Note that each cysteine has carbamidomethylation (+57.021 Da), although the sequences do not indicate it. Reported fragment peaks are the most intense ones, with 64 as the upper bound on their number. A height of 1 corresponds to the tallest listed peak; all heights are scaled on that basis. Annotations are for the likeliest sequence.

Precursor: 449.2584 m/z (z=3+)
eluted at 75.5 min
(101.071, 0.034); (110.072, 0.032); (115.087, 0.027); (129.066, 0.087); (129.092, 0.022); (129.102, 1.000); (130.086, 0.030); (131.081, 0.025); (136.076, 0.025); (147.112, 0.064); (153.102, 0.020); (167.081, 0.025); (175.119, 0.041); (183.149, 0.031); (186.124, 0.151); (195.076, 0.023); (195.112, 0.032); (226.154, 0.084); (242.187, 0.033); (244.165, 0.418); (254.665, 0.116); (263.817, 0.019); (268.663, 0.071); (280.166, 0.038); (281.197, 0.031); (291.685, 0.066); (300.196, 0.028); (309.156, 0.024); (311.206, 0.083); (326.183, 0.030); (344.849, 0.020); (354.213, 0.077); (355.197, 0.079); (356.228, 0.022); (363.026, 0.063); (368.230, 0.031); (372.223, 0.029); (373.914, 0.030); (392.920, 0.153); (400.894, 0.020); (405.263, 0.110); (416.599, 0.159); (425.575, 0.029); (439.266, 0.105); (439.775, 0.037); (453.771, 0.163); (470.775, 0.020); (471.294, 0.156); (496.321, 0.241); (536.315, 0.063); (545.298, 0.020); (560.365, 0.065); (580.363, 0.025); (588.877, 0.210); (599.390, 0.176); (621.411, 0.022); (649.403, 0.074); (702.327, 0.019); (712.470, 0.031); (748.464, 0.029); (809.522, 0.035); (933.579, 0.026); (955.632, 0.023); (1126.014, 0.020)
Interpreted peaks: y1 147.112; y2 244.165; y3 372.223; y4 471.294; y5 599.390; y5²⁺ 300.196; y6 712.470; y7 809.522; y7²⁺ 405.263; y9²⁺ 545.298; y11³⁺ 425.575; b2 129.066; y1-H2O 129.102; y1-NH3 130.086; y2-H2O 226.154; y3-H2O 354.213; y3-NH3 355.197; y5-NH3²⁺ 291.685; y8-H3PO4²⁺ 439.775; y9-H3PO4²⁺ 496.321; y10-H3PO4²⁺ 560.365; y11-H3PO4²⁺ 588.877; b5-H3PO4 439.266; b6-H3PO4 536.315; b6-H3PO4²⁺ 268.663; b7-H3PO4 649.403; a2 101.071; prec-H3PO4³⁺ 416.599; int. GK 186.124; int. KL 242.187; int. KVQ 356.228
Top hit: AGKLS(ph)PLKVQPK - 99%
Precursor error: +0.2 ppm
Share of listed intensity explained: 74%
From protein: Iron-responsive element-binding protein 2 (IREB2, P48200)
Residues: 153-164
Taxon: Homo sapiens
Precursor neutral mass: 1344.753 Da

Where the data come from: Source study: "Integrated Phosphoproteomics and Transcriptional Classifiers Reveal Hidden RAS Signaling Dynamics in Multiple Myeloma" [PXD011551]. organism=Homo sapiens. Experimental condition: health: multiple myeloma; strain: AMO-1; extract: phosphopeptide enrichment (Fe3+-IMAC). The digesting enzyme was trypsin. Instrument and fragmentation method: Q Exactive Plus, HCD.